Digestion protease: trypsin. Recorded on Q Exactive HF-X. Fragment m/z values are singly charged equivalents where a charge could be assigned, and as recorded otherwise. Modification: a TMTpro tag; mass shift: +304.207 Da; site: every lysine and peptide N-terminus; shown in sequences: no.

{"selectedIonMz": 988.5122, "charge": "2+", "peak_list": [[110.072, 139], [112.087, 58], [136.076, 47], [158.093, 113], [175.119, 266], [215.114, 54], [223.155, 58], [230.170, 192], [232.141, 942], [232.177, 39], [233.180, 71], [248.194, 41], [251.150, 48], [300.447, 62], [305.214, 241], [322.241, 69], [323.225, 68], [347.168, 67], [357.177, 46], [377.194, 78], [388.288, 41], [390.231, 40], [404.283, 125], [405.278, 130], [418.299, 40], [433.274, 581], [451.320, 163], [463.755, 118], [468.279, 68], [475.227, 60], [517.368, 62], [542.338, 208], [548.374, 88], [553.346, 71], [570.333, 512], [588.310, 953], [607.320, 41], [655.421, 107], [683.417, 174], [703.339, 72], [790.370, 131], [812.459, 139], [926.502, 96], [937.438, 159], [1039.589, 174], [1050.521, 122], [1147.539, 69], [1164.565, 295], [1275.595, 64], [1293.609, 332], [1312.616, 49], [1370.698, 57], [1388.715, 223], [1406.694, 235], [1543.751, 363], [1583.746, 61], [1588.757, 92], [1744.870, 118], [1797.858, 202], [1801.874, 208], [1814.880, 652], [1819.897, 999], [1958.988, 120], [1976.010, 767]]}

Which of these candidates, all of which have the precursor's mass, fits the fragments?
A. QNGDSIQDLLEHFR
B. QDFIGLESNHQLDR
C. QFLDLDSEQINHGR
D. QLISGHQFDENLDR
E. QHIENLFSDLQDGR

E
Matched ions (b and y): 5 for A, 4 for B, 6 for C, 4 for D and 21 for E.

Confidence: 99%
Ions assigned:
110.072,H immonium
112.087,R-NH3 immonium
158.093,y1-NH3
175.119,y1
215.114,y2-NH3
223.155,internal HI-CO
232.141,y2
251.150,internal HI
305.214,whole tag
347.168,y3
357.177,internal IEN
405.278,a1
433.274,b1
475.227,y4
542.338,a2
570.333,b2
588.310,y5
655.421,a3
683.417,b3
703.339,y6
790.370,y7
812.459,b4
926.502,b5
937.438,y8
1039.589,b6
1050.521,y9
1147.539,y10-NH3
1164.565,y10
1275.595,y11-H2O
1293.609,y11
1370.698,b9-H2O
1388.715,b9
1406.694,y12
1543.751,y13
1744.870,b12
1976.010,precursor